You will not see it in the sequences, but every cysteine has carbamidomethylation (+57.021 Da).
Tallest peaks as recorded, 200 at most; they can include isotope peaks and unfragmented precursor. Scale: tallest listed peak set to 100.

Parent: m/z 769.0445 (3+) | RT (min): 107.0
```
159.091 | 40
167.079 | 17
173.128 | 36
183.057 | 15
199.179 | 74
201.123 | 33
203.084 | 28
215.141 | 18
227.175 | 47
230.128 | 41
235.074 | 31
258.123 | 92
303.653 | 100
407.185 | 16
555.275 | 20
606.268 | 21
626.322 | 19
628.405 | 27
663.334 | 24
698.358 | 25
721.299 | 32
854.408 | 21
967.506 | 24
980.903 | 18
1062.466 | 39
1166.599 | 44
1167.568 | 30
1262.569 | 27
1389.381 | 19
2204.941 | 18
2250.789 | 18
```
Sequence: ILGADLDVVM(ox)SLNNLDEESNK (strong, 90%)
PTMs: oxidation on M10; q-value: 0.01; Source protein: NADPH--cytochrome P450 reductase (POR, P16435); Residues: 337-357; Taxon: Homo sapiens; Order not fixed by the main ion series: G3-D7, V8-M10, S11-L12, N13-L15, E17-K21
Marked peaks:
199.18: a2
227.18: b2
606.27: y5
698.36: b7
721.30: y6
1062.47: y9
1262.57: y11

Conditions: Species listed for the study: Caenorhabditis elegans and Homo sapiens. Protein digestion was performed with trypsin. Fragmentation: HCD; instrument: Q Exactive HF.